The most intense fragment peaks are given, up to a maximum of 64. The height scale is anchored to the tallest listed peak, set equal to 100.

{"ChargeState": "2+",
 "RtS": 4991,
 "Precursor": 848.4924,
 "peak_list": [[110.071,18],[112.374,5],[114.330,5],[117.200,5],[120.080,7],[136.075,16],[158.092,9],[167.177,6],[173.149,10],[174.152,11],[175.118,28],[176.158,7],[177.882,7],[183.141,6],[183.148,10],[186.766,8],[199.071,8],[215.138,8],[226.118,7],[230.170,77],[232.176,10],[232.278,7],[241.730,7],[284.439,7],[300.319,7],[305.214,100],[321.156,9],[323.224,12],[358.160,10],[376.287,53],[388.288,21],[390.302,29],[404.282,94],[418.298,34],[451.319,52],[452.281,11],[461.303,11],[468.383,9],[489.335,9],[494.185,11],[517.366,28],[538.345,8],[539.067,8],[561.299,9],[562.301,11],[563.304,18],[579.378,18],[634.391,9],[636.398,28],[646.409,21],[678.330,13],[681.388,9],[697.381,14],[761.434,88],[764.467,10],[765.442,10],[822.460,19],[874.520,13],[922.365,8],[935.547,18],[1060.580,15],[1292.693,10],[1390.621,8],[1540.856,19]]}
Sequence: [+304.2071]-VLEDLGEGQK[+304.2071] (prob. 0.99)
PTMs: a TMTpro tag on the N-terminus and a TMTpro tag on K10
Elemental formula: C62[13C]14H128N14[15N]4O24
Theoretical neutral mass: 1694.9700 Da
Mass error: +0.1 ppm
Explained intensity: 49%
Source protein: Plastin-3 (Pls3, Q99K51)
Organism: Mus musculus
Termini: one end was not made by the enzyme
Stretches of unproven order: none
Fragment ions: 305.21 intact tag, 358.16 LED internal, 376.29 a1, 404.28 b1, 451.32 y1, 517.37 b2, 579.38 y2, 636.40 y3, 646.41 b3, 761.43 b4, 765.44 y4, 822.46 y5, 874.52 b5, 935.55 y6, 1060.58 b7, 1292.69 y9

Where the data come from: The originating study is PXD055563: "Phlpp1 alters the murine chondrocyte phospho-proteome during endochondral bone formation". In terms of species, the sample is from Mus musculus. Enzyme: trypsin. What were the spectra measured on? Orbitrap Fusion Lumos.